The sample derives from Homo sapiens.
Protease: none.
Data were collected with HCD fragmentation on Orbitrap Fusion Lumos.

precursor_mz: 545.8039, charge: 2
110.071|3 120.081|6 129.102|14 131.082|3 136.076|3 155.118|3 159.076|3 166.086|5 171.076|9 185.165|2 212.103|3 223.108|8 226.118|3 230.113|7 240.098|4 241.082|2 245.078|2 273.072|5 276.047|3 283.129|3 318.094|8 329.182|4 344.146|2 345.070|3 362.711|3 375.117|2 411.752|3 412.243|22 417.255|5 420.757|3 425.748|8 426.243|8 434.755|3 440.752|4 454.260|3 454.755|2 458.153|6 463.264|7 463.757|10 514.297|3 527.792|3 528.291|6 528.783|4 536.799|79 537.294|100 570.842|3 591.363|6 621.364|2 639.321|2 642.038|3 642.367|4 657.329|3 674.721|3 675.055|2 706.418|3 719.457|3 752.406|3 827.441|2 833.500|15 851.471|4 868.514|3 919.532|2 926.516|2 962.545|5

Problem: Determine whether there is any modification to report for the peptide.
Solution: No, there is none to report.

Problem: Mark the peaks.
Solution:
166.086  y(1) +F
223.108  y(2) +G
591.363  y(5) +RLV
719.457  y(6) +K
833.500  y(7) +N
417.255  y(7)++
962.545  y(8) +E
434.755  b(7)++
463.264  b(8)++ +G
240.098  b(2)-H2O
241.082  b(2)-NH3
639.321  b(5)-NH3
752.406  b(6)-NH3
851.471  b(7)-NH3
425.748  b(7)-H2O++
426.243  b(7)-NH3++
454.260  b(8)-H2O++
454.755  b(8)-NH3++
230.113  a(2)
536.799  p-H2O++
537.294  p-NH3++
528.291  internal-ENKR
120.081  immonium F

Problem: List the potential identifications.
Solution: QENKRLVGF (prob. 0.99)